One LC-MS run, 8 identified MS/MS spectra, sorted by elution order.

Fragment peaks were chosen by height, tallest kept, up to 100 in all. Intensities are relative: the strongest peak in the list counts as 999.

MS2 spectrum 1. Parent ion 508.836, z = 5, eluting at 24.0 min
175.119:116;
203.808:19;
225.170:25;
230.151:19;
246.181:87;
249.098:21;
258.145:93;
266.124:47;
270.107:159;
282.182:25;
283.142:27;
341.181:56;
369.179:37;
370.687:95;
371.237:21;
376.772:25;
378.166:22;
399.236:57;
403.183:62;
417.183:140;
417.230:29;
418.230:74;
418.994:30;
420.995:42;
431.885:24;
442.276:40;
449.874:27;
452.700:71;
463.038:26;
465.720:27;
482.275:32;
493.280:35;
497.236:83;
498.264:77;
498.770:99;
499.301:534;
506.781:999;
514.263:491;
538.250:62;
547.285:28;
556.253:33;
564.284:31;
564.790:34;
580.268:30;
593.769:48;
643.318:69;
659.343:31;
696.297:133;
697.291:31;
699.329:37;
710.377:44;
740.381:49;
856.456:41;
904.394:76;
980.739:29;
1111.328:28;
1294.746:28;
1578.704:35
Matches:
#1 HQEETAHAPGQPLHC[Carbamidomethyl]STGSPGDVK | 0.90
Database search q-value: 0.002
Peak assignments: 246.181 is y2 | 249.098 is b2-17 | 258.145 is y5^2 | 266.124 is b2 | 417.183 is b7^2 | 418.230 is y4 | 452.700 is b8^2 | 498.264 is y5-17 | 593.769 is b11^2 | 659.343 is y7 | 696.297 is b6 | 904.394 is b8

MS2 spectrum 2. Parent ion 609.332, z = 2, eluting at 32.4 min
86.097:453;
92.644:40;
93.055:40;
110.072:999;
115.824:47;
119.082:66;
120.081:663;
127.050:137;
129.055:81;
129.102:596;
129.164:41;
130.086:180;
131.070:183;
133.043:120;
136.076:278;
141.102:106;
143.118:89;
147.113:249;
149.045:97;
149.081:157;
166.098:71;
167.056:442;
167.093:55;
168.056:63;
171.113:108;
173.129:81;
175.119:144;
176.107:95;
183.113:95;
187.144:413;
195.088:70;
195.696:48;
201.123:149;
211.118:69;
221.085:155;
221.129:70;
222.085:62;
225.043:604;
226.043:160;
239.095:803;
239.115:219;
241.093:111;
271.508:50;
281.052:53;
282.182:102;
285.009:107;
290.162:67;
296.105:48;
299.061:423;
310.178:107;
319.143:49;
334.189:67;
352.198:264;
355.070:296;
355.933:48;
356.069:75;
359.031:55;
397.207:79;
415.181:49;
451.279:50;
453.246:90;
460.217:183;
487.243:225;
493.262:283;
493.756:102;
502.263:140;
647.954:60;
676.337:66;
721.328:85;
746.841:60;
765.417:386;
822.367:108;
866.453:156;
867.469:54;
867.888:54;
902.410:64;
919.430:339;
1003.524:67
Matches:
#1 TIHTPSLASYK | 0.99
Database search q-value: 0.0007
Peak assignments: 86.097 is imm. L/I | 110.072 is imm. H | 129.102 is y1-18 | 130.086 is y1-17 | 136.076 is imm. Y | 147.113 is y1 | 187.144 is a2 | 310.178 is y2 | 334.189 is b3-18 | 352.198 is b3 | 397.207 is y3 | 453.246 is b4 | 493.262 is y9-18^2 | 493.756 is y9-17^2 | 502.263 is y9^2 | 765.417 is y7 | 866.453 is y8 | 1003.524 is y9

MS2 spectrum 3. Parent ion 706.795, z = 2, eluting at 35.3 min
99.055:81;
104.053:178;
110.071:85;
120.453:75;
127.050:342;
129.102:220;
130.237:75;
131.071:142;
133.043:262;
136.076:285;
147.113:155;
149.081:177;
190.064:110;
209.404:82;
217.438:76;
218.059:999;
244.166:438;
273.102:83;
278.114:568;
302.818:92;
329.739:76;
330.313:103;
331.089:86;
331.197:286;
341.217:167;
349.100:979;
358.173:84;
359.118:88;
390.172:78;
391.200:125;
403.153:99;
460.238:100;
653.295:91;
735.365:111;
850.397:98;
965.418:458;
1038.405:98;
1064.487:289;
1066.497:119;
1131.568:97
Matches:
#1 C[Carbamidomethyl]GMVDDQFESPK | 0.99
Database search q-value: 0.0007
Peak assignments: 104.053 is imm. M | 129.102 is y1-18 | 133.043 is a1 | 147.113 is y1 | 190.064 is a2 | 218.059 is b2 | 244.166 is y2 | 331.089 is b3-18 | 331.197 is y3 | 349.100 is b3 | 359.118 is int. DDQ | 460.238 is y4 | 735.365 is y6 | 850.397 is y7 | 965.418 is y8 | 1064.487 is y9

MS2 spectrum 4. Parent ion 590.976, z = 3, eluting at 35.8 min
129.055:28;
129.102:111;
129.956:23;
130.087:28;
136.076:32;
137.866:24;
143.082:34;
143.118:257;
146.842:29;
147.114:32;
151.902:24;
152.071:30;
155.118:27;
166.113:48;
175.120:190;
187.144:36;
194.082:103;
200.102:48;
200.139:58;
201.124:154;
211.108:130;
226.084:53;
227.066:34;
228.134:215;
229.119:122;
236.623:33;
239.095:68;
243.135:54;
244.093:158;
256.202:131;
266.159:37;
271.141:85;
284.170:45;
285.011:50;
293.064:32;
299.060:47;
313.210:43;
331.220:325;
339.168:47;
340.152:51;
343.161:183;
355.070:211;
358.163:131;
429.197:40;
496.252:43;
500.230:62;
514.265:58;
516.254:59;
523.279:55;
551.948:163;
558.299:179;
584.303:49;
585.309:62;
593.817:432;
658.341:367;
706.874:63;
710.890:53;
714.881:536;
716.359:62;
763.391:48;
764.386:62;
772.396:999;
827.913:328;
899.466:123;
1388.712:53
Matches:
#1 VQDLEAAQALAQSDRR | 0.90
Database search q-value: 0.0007
Protein match: Unconventional myosin-Vb (Myo5b, P21271)
Organism: Mus musculus
Peak assignments: 143.082 is int. AA | 166.113 is y2^2 | 175.120 is y1 | 200.102 is int. AQ | 200.139 is a2 | 201.124 is int. DL-28 | 211.108 is b2-17 | 228.134 is b2 | 229.119 is int. DL | 243.135 is int. LE | 244.093 is int. QD | 271.141 is int. AAQ | 313.210 is y2-18 | 331.220 is y2 | 340.152 is int. DLE-18 | 343.161 is b3 | 358.163 is int. DLE | 429.197 is int. DLEA | 514.265 is y9-17^2 | 516.254 is y4-17 | 558.299 is y10^2 | 593.817 is y11^2 | 658.341 is y12^2 | 714.881 is y13^2 | 763.391 is y14-18^2 | 772.396 is y14^2 | 827.913 is y15-17^2 | 899.466 is y8-17

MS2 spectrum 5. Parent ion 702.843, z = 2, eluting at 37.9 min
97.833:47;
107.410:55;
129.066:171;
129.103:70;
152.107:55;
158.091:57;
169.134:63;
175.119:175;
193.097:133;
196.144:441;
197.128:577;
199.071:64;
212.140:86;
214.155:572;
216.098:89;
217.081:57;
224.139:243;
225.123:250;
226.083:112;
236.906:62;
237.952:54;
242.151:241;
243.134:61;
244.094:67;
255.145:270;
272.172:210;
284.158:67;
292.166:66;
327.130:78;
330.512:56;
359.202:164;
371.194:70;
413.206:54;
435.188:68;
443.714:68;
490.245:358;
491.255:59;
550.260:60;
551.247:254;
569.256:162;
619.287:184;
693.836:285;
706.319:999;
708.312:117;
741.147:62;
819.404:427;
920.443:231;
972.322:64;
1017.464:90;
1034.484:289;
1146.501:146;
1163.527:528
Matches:
#1 QLENTISEMSPR | 0.99
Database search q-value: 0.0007
Peak assignments: 158.091 is y1-17 | 175.119 is y1 | 199.071 is int. SE-18 | 214.155 is a2 | 216.098 is int. NT | 217.081 is int. SE | 224.139 is b2-18 | 225.123 is b2-17 | 226.083 is int. EN-18 | 242.151 is b2 | 243.134 is int. LE | 244.094 is int. EN | 255.145 is y2-17 | 272.172 is y2 | 359.202 is y3 | 371.194 is b3 | 490.245 is y4 | 569.256 is b5-17 | 619.287 is y5 | 693.836 is precursor-18^2 | 706.319 is y6 | 819.404 is y7 | 920.443 is y8 | 1017.464 is y9-17 | 1034.484 is y9 | 1146.501 is y10-17 | 1163.527 is y10

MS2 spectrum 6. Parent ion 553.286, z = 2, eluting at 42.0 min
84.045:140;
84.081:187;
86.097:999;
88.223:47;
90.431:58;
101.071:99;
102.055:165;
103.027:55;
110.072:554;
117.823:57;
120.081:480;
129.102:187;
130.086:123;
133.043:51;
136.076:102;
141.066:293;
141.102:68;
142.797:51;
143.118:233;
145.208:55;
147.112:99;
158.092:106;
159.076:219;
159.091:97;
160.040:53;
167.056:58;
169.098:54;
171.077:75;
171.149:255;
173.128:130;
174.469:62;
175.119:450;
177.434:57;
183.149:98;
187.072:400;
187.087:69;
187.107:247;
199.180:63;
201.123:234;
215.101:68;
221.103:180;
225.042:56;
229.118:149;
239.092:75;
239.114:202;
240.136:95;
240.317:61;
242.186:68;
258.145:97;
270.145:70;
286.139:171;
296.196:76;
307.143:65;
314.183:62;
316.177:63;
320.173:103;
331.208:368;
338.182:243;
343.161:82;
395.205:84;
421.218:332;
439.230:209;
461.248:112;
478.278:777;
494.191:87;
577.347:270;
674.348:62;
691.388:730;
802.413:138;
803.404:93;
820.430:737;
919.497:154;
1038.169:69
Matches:
#1 ADVENVFGVR | 0.99
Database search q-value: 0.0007
Protein match: Acrosomal protein KIAA1210 (Kiaa1210, E9Q0C6)
Organism: Mus musculus
Peak assignments: 84.045 is imm. E-18 | 102.055 is imm. E | 120.081 is imm. F | 158.092 is y1-17 | 159.076 is a2 | 175.119 is y1 | 187.072 is b2 | 187.107 is int. DV-28 | 201.123 is int. VE-28 | 215.101 is int. DV | 229.118 is int. VE | 258.145 is a3 | 286.139 is b3 | 314.183 is y3-17 | 331.208 is y3 | 343.161 is int. VEN | 461.248 is y4-17 | 478.278 is y4 | 577.347 is y5 | 691.388 is y6 | 802.413 is y7-18 | 803.404 is y7-17 | 820.430 is y7 | 919.497 is y8

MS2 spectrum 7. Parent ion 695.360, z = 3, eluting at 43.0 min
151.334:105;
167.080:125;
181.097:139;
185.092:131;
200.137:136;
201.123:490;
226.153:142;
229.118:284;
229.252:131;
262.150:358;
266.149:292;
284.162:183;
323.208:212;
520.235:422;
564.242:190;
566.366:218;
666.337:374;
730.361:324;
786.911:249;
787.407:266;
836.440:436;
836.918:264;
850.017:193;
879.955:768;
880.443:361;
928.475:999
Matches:
#1 VEPSVLQVNRDVLDEESR | 0.90
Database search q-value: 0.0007
Protein match: Sorting nexin-16 (Snx16, Q8C080)
Organism: Mus musculus
Peak assignments: 167.080 is int. PS-18 | 185.092 is int. PS | 201.123 is a2 | 229.118 is b2 | 262.150 is y2 | 266.149 is int. PSV-18 | 284.162 is int. PSV | 520.235 is y4 | 666.337 is y11^2 | 730.361 is y12^2 | 786.911 is y13^2 | 787.407 is y13^2 isotope | 836.440 is y14^2 | 879.955 is y15^2 | 928.475 is y16^2

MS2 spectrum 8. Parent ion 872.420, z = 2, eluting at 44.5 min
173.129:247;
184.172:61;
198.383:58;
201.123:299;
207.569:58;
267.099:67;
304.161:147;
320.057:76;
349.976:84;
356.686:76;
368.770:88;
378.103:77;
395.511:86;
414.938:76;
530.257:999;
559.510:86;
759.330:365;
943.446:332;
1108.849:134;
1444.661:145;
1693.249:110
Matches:
#1 SIVSNNWALGGDPEER | 0.90
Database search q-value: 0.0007
Protein match: Protein transport protein Sec16A (Sec16a, E9QAT4)
Organism: Mus musculus
Peak assignments: 173.129 is a2 | 201.123 is b2 | 304.161 is y2 | 530.257 is y4 | 759.330 is y7 | 943.446 is y9 | 1444.661 is y13

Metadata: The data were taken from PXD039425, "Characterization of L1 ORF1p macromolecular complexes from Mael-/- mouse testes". The analysed material came from Mus musculus. Anti-ORF1p antibody on Dynabeads M-270 Epoxy, testis extracts; beads dissolved in SDS/DTT, in-solution trypsin digestion, desalting; nanoLC (UltiMate 3000, PicoFrit C18, 3-36% acetonitrile) on Q Exactive; Proteome Discoverer SEQUEST, PSM counts. Experimental condition: strain: C57BL/6; material: testis extract; genotype: Mael knockout; time: 3 months of age; treatment: anti-ORF1p immunoprecipitation; extract: 300 mM KCl wash; rnase treatment: none. Enzyme: trypsin. Fragmentation was carried out by HCD, with Q Exactive as the instrument.